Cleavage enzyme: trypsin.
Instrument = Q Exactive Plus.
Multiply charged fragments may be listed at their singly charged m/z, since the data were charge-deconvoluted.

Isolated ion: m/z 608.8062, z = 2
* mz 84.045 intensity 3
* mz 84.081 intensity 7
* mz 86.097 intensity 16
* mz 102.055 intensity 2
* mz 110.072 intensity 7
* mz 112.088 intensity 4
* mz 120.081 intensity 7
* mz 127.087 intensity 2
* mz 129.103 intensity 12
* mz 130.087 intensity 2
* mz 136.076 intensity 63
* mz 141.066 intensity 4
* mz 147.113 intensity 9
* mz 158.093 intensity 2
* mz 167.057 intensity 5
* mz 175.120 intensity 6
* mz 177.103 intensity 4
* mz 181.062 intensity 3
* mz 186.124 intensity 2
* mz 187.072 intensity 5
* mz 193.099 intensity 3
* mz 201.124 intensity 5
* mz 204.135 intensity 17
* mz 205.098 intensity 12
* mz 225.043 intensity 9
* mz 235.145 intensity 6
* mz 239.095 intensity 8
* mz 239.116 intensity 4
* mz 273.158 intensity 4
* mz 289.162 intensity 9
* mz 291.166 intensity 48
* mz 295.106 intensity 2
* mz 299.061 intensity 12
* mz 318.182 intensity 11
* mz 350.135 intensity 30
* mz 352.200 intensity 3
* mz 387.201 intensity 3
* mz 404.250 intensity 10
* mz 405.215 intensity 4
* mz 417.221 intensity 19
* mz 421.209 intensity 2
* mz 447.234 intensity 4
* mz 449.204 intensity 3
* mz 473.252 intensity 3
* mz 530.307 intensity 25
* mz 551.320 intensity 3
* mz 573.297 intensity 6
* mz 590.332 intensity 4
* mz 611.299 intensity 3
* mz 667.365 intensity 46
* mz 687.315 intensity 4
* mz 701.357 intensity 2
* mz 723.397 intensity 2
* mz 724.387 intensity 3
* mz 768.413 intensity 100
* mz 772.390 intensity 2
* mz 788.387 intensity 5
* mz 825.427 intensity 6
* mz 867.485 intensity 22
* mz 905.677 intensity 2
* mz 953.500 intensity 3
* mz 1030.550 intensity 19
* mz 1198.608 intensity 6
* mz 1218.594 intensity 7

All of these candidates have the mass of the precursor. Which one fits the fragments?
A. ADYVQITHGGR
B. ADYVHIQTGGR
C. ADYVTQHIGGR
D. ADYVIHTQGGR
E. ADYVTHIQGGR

Answer: E
Matched b and y ions: 9 for A, 9 for B, 10 for C, 10 for D and 13 for E.

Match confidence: 0.99
Identified fragments:
y1 +R	175.120
y3 +GG	289.162
y4 +Q	417.221
y5 +I	530.307
y6 +H	667.365
y7 +T	768.413
y8 +V	867.485
y9 +Y	1030.550
y10++ +D	573.297
b2 +AD	187.072
b3 +Y	350.135
b4 +V	449.204
b6 +TH	687.315
y1-NH3	158.093
a4	421.209
int VT	201.124
int TH	239.116
int THI	352.200
Imm-Q-NH3	84.045
Imm-L/I	86.097
Imm-H	110.072
Imm-R-NH3	112.088
Imm-Y	136.076